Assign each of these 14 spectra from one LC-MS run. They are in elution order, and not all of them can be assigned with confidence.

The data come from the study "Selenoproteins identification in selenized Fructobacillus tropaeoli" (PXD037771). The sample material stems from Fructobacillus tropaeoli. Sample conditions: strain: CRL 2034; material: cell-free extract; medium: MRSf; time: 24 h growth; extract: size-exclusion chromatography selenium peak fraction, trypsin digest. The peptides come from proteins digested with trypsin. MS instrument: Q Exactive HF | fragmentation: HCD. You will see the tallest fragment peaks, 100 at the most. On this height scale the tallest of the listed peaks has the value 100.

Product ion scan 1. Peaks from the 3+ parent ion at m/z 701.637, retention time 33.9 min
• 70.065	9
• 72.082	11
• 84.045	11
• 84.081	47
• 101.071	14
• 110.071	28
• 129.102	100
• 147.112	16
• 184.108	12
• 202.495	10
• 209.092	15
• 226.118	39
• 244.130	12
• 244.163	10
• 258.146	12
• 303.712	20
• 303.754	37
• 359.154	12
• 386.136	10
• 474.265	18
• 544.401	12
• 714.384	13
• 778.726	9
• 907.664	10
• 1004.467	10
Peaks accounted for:
72.082 imm. V
84.045 imm. E-H2O
84.081 imm. K-NH3
101.071 imm. Q
110.071 imm. H
129.102 y1-H2O
147.112 y1
226.118 b2-H2O
244.130 b2
258.146 y2-NH3
359.154 b3
474.265 y4
Sequence: DKDMTEDQVHDAEDQAQK
Estimated confidence: 0.60
Close rivals: none

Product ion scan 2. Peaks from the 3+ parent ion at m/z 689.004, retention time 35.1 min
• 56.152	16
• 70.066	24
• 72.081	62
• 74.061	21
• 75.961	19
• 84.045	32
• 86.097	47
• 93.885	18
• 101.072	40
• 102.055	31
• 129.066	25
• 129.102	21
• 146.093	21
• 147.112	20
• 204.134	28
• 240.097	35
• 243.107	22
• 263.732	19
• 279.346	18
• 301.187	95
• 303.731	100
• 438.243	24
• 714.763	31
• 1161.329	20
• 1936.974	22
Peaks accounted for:
70.066 imm. P
72.081 imm. V
74.061 y1^2+
84.045 imm. E-H2O
86.097 imm. L/I
101.072 a1
102.055 imm. E
129.102 y1-H2O
147.112 y1
204.134 y2
240.097 b2-NH3
243.107 QN internal
301.187 y3
438.243 y4
1936.974 y19
Sequence: QQSGTLAAEDSTVQNPHPGK
Estimated confidence: 0.90
Close rivals: none

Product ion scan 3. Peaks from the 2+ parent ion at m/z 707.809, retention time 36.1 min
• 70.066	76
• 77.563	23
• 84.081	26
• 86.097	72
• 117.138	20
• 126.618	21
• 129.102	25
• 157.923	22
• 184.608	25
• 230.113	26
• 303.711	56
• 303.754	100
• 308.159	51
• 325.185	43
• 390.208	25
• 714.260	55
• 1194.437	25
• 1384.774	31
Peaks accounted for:
70.066 imm. P
86.097 imm. L/I
308.159 b3-NH3
325.185 b3
390.208 y4
Sequence: NPIYM(+15.99)M(+15.99)QDSGAR
Estimated confidence: 0.60
Close rivals: none

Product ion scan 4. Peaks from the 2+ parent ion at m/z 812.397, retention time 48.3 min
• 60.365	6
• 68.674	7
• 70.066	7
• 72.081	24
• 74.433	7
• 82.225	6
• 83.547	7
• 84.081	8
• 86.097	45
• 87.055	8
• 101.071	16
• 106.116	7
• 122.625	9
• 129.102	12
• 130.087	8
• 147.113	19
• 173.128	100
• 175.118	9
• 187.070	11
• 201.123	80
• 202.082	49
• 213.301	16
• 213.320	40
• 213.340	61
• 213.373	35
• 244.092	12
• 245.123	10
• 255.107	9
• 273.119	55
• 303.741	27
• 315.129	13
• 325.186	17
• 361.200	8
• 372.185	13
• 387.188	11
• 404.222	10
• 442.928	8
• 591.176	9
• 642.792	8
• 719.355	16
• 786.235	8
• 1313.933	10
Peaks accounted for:
72.081 imm. V
84.081 imm. K-NH3
86.097 imm. L/I
87.055 imm. N
101.071 imm. Q
129.102 y1-H2O
130.087 y1-NH3
147.113 y1
173.128 a2
201.123 b2
315.129 ADQ internal
387.188 b4
719.355 y6
Sequence: SLADQYNISEEQVK
Estimated confidence: 0.90
Close rivals: none

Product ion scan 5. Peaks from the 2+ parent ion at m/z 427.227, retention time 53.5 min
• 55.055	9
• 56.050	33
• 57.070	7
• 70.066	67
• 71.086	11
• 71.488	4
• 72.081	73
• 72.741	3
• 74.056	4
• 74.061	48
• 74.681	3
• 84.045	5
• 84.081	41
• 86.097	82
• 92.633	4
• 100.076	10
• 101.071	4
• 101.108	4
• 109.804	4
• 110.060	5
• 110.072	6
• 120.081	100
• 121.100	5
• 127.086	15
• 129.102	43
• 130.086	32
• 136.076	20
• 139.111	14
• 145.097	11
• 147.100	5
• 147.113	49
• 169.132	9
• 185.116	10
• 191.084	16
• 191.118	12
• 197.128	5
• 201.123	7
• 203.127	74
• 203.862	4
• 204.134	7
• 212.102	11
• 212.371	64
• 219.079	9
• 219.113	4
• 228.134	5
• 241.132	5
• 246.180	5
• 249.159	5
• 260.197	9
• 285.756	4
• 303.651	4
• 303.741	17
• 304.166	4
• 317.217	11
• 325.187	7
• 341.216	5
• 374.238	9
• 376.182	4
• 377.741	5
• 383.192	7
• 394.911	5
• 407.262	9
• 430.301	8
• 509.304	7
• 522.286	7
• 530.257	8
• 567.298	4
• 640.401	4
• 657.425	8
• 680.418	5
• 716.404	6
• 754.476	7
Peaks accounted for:
84.081 imm. K-NH3
86.097 imm. L/I
101.108 imm. K
120.081 imm. F
129.102 y1-H2O
130.086 y1-NH3
147.113 y1
191.084 a2
219.079 b2
260.197 y2
304.166 a3
376.182 IDF internal
383.192 b4-CH4SO
407.262 y3
522.286 y4
530.257 b5-CH4SO
Sequence: M(+15.99)AIDFLK
Estimated confidence: 0.98
Close rivals: none
Likely interfering peptide: VPNLLAVK (2+), giving b2 197.128, y2 246.180, y3 317.217, y4 430.301, y6 657.425, y7 754.476

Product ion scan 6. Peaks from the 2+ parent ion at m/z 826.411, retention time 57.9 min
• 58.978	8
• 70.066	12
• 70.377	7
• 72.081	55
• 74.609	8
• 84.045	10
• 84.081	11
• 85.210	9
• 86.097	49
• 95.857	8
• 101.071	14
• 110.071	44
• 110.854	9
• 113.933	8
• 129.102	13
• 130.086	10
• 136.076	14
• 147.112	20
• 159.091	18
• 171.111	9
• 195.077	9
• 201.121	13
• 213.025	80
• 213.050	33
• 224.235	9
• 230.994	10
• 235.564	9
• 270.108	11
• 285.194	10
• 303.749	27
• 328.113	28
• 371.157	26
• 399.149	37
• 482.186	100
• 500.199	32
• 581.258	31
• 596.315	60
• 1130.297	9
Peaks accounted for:
70.066 imm. P
72.081 imm. V
84.045 a1
84.081 imm. K-NH3
86.097 imm. L/I
101.071 imm. Q
110.071 imm. H
129.102 y1-H2O
130.086 y1-NH3
147.112 y1
159.091 imm. W
195.077 b2-H2O
201.121 TV internal
328.113 b3
371.157 a4
399.149 b4
482.186 b5-H2O
500.199 b5
581.258 b6-H2O
596.315 y5
Sequence: (-17.03)-QTDATVSAWLPNTHK
Estimated confidence: 0.90
Close rivals: none

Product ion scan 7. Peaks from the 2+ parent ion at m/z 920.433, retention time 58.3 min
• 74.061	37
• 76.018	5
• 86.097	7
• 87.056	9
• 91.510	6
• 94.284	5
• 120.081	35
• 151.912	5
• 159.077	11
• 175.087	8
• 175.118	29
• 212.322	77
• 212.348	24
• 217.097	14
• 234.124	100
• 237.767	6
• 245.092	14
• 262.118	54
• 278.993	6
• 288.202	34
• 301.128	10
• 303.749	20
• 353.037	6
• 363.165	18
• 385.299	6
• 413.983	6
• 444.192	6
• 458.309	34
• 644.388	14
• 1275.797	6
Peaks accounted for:
74.061 imm. T
86.097 imm. L/I
87.056 a1
120.081 imm. F
159.077 TG internal
175.118 y1
234.124 a2
245.092 b2-NH3
262.118 b2
288.202 y2
363.165 b3
458.309 y4
644.388 y5
Sequence: NFTGSSADNNSTWGILR
Estimated confidence: 0.90
Close rivals: none

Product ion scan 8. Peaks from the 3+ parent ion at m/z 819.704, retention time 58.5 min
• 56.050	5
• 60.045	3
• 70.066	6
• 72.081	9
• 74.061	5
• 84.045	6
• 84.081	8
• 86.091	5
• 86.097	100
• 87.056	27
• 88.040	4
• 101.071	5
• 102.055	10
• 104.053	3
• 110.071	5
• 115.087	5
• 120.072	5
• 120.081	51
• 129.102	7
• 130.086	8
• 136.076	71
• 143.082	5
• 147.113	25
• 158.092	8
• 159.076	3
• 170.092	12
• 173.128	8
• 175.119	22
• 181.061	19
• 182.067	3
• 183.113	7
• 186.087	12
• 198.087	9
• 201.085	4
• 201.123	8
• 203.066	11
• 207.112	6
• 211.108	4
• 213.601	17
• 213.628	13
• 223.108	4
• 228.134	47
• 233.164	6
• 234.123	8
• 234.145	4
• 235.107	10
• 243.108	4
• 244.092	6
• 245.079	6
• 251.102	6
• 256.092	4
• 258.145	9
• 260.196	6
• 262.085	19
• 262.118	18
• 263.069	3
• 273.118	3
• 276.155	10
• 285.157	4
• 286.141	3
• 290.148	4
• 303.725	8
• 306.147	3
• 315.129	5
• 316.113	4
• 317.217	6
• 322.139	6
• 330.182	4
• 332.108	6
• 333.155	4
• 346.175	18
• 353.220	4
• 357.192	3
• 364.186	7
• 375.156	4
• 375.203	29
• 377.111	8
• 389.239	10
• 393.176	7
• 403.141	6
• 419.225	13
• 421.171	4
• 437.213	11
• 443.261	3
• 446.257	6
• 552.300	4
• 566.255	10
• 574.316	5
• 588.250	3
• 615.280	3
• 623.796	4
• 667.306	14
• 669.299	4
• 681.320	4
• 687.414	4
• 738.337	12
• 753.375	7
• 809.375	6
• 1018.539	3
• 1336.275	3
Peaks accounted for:
60.045 imm. S
72.081 imm. V
74.061 imm. T
84.045 imm. E-H2O
86.097 imm. L/I
87.056 imm. N
88.040 imm. D
102.055 a1
110.071 imm. H
120.081 imm. F
136.076 imm. Y
158.092 y1-NH3
159.076 a2
175.119 y1
273.118 y2-NH3
290.148 y2
316.113 DEA internal
322.139 GTY internal
332.108 SDE internal
333.155 FNA internal
375.203 INF internal
437.213 y3
566.255 y4
588.250 b5
615.280 b11-NH3^2+
623.796 b11^2+
667.306 y5
669.299 b6-H2O
738.337 y6
809.375 y7
Sequence: EGTYHVINFNAASDEAATEFDR
Estimated confidence: 0.90
Close rivals: none

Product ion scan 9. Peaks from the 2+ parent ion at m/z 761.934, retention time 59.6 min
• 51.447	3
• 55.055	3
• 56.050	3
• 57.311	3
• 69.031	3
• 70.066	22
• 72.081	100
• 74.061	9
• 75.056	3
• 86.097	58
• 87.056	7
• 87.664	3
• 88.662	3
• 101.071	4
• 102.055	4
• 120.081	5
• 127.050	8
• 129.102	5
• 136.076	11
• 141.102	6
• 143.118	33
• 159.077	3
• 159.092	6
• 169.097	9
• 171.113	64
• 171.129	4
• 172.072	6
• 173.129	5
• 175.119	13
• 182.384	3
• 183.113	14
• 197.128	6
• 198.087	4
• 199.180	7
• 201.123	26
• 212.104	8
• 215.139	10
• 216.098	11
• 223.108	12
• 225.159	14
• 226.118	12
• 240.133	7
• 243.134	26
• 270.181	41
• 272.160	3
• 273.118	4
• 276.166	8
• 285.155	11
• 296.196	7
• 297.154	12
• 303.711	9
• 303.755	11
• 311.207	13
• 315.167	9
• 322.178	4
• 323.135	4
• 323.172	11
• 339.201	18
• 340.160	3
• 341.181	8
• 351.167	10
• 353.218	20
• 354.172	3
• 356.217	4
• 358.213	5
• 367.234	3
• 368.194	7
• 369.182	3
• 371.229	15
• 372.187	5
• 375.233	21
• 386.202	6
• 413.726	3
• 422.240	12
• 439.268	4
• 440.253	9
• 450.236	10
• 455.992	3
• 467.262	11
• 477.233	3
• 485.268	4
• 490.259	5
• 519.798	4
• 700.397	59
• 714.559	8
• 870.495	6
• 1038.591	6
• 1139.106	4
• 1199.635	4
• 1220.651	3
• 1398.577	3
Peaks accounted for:
70.066 imm. P
72.081 imm. V
74.061 imm. T
86.097 imm. L/I
87.056 imm. N
141.102 PA-CO internal
143.118 a2
169.097 PA internal
171.113 b2
173.129 VT-CO internal
175.119 y1
183.113 VT-H2O internal
198.087 TN-H2O internal
201.123 VT internal
212.104 NP internal
216.098 TN internal
226.118 PAG internal
270.181 b3
276.166 y2
297.154 VTN-H2O internal
315.167 VTN internal
339.201 PAGL internal
340.160 NPAG internal
353.218 b4-H2O
358.213 y3-NH3
371.229 b4
375.233 y3
467.262 b5-H2O
485.268 b5
490.259 y4
519.798 y10^2+
700.397 y6
870.495 y8
1038.591 y10
Sequence: GIVTNPAGLPLDVTR
Estimated confidence: 0.99
Close rivals: none

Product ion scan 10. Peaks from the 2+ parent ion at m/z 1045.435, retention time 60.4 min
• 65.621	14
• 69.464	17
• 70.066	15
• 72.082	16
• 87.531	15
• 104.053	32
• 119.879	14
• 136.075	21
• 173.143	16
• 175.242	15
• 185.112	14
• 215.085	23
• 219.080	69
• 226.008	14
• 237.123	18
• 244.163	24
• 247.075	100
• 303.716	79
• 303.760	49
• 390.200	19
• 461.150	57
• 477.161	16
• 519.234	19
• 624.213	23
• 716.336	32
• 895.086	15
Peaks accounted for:
72.082 imm. V
104.053 imm. M
136.075 imm. Y
219.080 a2
247.075 b2
390.200 y3
461.150 b4-H2O
519.234 y4
624.213 b5-H2O
Sequence: DMMTYLEVSQDEEENEK
Estimated confidence: 0.60
Close rivals: none

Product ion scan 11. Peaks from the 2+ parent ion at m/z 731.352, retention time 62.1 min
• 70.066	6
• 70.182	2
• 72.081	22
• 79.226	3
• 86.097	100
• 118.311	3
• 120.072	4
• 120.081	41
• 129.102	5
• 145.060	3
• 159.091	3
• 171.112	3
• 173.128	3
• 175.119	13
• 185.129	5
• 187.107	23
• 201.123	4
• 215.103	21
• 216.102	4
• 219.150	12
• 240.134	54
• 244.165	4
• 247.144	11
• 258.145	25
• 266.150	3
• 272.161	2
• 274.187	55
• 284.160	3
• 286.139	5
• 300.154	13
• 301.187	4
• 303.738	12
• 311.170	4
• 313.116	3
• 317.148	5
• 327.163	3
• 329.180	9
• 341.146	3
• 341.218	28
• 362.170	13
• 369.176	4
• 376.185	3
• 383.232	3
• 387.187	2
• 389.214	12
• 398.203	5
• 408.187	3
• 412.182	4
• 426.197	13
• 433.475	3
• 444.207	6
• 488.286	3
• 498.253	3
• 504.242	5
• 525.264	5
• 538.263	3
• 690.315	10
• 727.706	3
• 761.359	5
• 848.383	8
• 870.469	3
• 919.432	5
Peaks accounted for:
72.081 imm. V
86.097 imm. L/I
145.060 b2
159.091 imm. W
171.112 VA internal
173.128 SL-CO internal
175.119 y1
185.129 LA internal
201.123 SL internal
240.134 b3-H2O
258.145 b3
272.161 SLA internal
274.187 y2
286.139 ADV internal
300.154 LAD internal
301.187 a4
311.170 b4-H2O
329.180 b4
387.187 SLAD internal
389.214 y3
426.197 b5-H2O
444.207 b5
504.242 y4
525.264 b6-H2O
690.315 y5
761.359 y6
848.383 y7
919.432 y8
Sequence: GSLADVASAWDDVR
Estimated confidence: 0.99
Close rivals: none
Likely interfering peptide: DVFVEPEGVFPPK (2+), giving b2 215.103, y2 244.165, y3 341.218, b3 362.170, y4 488.286, y8 870.469

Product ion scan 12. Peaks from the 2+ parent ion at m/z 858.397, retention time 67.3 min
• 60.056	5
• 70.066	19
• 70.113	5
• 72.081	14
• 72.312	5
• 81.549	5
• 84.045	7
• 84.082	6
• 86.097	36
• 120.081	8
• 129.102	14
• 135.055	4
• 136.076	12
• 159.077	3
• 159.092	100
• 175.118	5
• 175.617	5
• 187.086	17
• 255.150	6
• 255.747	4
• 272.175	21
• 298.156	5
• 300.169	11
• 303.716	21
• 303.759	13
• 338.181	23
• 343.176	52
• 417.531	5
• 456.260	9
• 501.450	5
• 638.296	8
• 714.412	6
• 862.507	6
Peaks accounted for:
72.081 imm. V
84.045 imm. Q-NH3
86.097 imm. L/I
120.081 imm. F
129.102 a2
136.076 imm. Y
159.077 GT internal
159.092 imm. W
175.118 y1
272.175 WI-CO internal
300.169 WI internal
338.181 y2
343.176 b3
456.260 b4
Sequence: GVWIFGTDMAGQDYR
Estimated confidence: 0.90
Close rivals: none

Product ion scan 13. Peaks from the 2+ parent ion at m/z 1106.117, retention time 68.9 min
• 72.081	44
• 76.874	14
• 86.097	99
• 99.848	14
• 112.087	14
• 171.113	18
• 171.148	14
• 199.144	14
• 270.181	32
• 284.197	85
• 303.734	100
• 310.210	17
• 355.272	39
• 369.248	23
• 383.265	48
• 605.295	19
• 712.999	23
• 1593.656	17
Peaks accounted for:
72.081 imm. V
86.097 imm. L/I
171.113 b2
171.148 VV-CO internal
199.144 VV internal
270.181 GLV internal
284.197 b3
310.210 PVL internal
355.272 a4
369.248 GLVV internal
383.265 b4
605.295 y5
Sequence: LGLVVNDASLTLTPVLTENNK
Estimated confidence: 0.60
Close rivals: none

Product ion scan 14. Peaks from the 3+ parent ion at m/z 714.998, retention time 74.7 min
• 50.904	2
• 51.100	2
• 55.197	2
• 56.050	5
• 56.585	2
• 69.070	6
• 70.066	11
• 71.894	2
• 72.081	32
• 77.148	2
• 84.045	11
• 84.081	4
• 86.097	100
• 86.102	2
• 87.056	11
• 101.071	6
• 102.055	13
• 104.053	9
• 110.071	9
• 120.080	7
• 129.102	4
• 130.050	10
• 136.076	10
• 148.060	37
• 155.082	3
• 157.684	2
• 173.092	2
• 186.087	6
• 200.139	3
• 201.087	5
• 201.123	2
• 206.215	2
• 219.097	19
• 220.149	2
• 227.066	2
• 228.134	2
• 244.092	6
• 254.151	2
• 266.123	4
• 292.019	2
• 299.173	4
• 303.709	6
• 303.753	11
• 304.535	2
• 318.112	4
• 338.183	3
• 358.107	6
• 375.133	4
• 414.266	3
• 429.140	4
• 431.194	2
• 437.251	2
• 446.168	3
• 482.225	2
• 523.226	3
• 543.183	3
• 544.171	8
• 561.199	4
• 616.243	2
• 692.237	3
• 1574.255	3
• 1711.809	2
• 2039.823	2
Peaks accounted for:
72.081 imm. V
84.045 imm. E-H2O
86.097 imm. L/I
87.056 imm. N
101.071 a1
102.055 imm. E
104.053 imm. M
110.071 imm. H
130.050 y1-H2O
148.060 y1
186.087 AN internal
200.139 NI-CO internal
201.087 y2-H2O
201.123 SL internal
219.097 y2
227.066 b2-NH3
228.134 NI internal
244.092 b2
266.123 HQ internal
299.173 IAN internal
318.112 DMA internal
338.183 SLH internal
358.107 b3-NH3
375.133 b3
429.140 b4-NH3
431.194 ADMI internal
437.251 VSLH internal
446.168 b4
523.226 HQQE internal
543.183 b5-H2O
544.171 b5-NH3
561.199 b5
692.237 b6
Sequence: QDMADMIANIVSLHQQEAE
Estimated confidence: 0.90
Close rivals: none